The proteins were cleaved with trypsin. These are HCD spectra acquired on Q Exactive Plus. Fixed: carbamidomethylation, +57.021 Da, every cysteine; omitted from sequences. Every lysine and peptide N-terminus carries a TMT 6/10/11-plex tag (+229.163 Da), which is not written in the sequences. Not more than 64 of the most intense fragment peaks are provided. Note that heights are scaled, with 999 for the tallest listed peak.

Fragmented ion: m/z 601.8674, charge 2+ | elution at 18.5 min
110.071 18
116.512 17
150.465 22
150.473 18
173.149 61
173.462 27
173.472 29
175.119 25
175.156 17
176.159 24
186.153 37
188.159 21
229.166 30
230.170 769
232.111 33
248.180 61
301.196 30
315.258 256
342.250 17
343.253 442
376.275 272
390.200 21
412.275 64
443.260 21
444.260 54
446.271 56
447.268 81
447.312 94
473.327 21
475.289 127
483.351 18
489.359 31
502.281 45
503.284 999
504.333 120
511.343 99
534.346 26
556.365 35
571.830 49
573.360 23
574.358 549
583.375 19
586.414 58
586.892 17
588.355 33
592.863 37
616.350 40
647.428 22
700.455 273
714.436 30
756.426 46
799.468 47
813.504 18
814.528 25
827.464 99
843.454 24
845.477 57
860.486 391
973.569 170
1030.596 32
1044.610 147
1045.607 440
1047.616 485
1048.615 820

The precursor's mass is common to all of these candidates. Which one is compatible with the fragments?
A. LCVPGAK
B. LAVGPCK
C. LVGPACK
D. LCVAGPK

A, i.e. LCVPGAK. b and y ion matches: 10 for A, 4 for B, 4 for C and 8 for D.

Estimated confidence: 99%
Peak identities: 376.275 (y1) | 447.312 (y2) | 504.333 (y3) | 301.196 (y4++) | 700.455 (y5) | 860.486 (y6) | 343.253 (b1) | 503.284 (b2) | 756.426 (b5) | 827.464 (b6) | 583.375 (y4-H2O) | 843.454 (y6-NH3) | 315.258 (a1) | 475.289 (a2) | 574.358 (a3) | 799.468 (a6) | 592.863 (precursor-H2O++) | 230.170 (intact tag)